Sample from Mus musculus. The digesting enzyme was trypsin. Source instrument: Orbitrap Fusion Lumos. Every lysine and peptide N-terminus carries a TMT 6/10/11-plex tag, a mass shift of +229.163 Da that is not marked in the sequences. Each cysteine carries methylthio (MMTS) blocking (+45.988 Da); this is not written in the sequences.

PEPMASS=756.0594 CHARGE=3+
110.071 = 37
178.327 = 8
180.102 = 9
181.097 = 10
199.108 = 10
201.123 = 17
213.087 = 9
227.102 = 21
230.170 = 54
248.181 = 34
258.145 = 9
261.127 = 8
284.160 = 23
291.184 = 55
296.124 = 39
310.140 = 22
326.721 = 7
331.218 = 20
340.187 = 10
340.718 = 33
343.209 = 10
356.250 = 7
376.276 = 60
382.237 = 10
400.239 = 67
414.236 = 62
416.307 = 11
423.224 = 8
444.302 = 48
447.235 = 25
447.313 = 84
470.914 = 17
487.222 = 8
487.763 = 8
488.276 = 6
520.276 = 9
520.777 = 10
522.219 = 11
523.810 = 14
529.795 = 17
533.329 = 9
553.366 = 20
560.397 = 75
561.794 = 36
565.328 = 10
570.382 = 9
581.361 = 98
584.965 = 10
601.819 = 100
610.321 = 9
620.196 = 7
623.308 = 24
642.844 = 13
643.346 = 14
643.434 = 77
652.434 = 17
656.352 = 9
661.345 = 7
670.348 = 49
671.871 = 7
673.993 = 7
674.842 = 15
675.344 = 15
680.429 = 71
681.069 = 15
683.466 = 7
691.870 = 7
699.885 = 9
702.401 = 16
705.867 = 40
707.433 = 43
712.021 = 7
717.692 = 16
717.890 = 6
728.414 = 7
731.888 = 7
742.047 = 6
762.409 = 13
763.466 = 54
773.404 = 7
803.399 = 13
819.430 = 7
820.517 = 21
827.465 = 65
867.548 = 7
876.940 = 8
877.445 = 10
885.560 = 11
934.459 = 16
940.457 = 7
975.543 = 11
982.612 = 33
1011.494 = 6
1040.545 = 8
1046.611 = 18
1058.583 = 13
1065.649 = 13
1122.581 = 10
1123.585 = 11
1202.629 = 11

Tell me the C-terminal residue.
Lysine, written K.

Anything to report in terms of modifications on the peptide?
Yes. Modification entry: oxidation on M5, phosphorylation on T8 and oxidation on M12.

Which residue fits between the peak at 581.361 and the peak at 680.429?
The gap is 99.068, which matches valine (V), residue mass 99.068.

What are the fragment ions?
y1 +K	376.276
y2 +A	447.313
y3 +L	560.397
y4 +M[Oxidation]	707.433
y5 +I	820.517
y7 +PE	1046.611
y7++	523.810
b1 +T	331.218
b2 +I	444.302
b3 +H	581.361
b3++	291.184
b4 +V	680.429
b4++	340.718
b5 +M[Oxidation]	827.465
b5++	414.236
b7++ +PD	520.276
y4-CH4SO	643.434
y6-CH4SO	885.560
y7-CH4SO	982.612
y8-H3PO4++	565.328
b5-CH4SO	763.466
b7-CH4SO	975.543
b8-H3PO4	1122.581
b8-H3PO4++	561.794
b9-H3PO4++	610.321
b10-H3PO4++	674.842
a2	416.307
a3	553.366
a4	652.434
PE-CO internal	199.108
PD internal	213.087
PE internal	227.102
IM[Oxidation] internal	261.127
PEI internal	340.187
PEIM[Oxidation] internal	487.222
PDT[Phospho]PE internal	620.196
Imm-H	110.071
tag ion	230.170
b7++ M+1	520.777
b10-H3PO4++ M+1	675.344
b8-H3PO4 M+1	1123.585

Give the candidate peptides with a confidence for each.
TIHVM[Oxidation]PDT[Phospho]PEIM[Oxidation]LAK (confidence 0.99)